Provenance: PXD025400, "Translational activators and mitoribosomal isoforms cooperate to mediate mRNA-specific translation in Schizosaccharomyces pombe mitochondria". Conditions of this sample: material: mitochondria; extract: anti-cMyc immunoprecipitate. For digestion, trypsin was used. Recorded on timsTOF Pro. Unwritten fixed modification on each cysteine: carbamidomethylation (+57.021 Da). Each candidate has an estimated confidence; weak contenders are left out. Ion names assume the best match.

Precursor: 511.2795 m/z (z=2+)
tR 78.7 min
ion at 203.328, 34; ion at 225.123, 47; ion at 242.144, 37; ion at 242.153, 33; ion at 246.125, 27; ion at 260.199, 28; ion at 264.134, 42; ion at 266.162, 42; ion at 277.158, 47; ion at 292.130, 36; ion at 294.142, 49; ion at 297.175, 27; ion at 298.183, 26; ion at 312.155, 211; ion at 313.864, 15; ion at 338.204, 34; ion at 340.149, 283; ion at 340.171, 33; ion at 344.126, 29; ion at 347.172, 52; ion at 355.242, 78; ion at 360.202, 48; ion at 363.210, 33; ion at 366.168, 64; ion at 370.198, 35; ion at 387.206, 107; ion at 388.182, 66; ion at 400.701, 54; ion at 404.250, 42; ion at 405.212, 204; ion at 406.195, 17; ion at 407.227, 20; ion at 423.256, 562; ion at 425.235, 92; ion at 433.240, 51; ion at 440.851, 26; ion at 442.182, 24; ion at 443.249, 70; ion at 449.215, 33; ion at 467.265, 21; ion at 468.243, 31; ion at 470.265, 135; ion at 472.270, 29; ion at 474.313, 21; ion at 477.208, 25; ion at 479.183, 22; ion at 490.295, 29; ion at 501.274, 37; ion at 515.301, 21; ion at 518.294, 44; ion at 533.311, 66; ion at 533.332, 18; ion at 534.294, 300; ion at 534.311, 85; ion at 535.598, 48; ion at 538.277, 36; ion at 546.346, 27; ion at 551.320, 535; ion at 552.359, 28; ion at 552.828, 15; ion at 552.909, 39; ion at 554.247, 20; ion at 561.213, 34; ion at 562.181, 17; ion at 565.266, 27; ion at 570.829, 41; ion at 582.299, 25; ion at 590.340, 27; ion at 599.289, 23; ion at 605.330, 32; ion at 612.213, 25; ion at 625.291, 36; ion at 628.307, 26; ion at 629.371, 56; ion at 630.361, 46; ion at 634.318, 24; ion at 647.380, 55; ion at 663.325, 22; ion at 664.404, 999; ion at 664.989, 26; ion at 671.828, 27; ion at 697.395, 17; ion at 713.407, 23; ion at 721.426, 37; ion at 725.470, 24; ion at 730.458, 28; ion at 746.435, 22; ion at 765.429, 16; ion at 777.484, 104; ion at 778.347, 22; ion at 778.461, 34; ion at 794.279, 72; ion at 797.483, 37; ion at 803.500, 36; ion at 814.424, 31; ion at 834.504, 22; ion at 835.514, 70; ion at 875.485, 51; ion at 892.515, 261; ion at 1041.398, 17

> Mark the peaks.
260.199 y2, 264.134 internal-QY-CO, 277.158 internal-YI, 292.130 internal-QY, 340.149 b3-H2O, 405.212 internal-LQY, 423.256 y3, 470.265 internal-DLLQ, 533.311 y4-H2O, 534.294 y4-NH3, 551.320 y4, 647.380 y5-NH3, 664.404 y5, 777.484 y6, 875.485 y7-NH3, 892.515 y7

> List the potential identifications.
EDLLQYIK
Certainty: very strong
Close rivals: none

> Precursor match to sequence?
Since the calculated m/z is 511.2819, the error works out to -4.6 ppm.

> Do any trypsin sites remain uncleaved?
Zero missed sites.

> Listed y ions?
y2, y3, y4, y5, y6 and y7.

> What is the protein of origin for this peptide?
Probable mitochondrial-processing peptidase subunit beta (qcr1, Q9P7X1), residues 189 to 196.